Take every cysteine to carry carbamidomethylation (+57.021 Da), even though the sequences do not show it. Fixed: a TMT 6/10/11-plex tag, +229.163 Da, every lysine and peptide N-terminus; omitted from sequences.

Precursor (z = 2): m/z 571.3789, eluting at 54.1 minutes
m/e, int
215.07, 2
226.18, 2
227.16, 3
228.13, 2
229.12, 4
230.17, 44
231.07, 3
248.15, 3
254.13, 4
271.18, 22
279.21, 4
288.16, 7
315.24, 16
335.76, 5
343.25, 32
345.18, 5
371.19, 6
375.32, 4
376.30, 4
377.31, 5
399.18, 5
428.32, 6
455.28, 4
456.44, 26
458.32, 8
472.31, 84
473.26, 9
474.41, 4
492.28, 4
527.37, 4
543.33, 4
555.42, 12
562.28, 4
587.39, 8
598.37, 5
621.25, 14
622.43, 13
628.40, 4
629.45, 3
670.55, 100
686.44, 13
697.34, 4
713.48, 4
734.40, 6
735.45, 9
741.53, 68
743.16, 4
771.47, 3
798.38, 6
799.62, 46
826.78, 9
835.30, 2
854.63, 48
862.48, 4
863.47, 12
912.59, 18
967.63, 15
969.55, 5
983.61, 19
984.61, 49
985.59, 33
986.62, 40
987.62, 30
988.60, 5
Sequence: LLVDAILR (confidence 0.99)
Molecular formula: C50[13C]4H97N12[15N]O13; Calculated monoisotopic mass: 1140.7433 Da; Intensity explained: 55%; Cleavages seen: 7 of 7; Species: Mus musculus; Measured neutral mass: 1140.743 Da; Residues whose order the peaks leave open: none
Assignments:
271.18: y2-NH3
288.16: y2
315.24: a1
343.25: b1
428.32: a2
455.28: y4-NH3
456.44: b2
472.31: y4
473.26: y4 isotope
527.37: a3
555.42: b3
587.39: y5
670.55: b4
686.44: y6
713.48: a5
741.53: b5
799.62: y7
854.63: b6
967.63: b7

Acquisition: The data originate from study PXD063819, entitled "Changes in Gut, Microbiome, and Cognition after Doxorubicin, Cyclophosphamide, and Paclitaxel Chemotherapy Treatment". Source organism: Mus musculus. Enzymatic digestion was performed using trypsin. Run on Orbitrap Eclipse. Expect fragment mass errors of up to 0.5 m/z.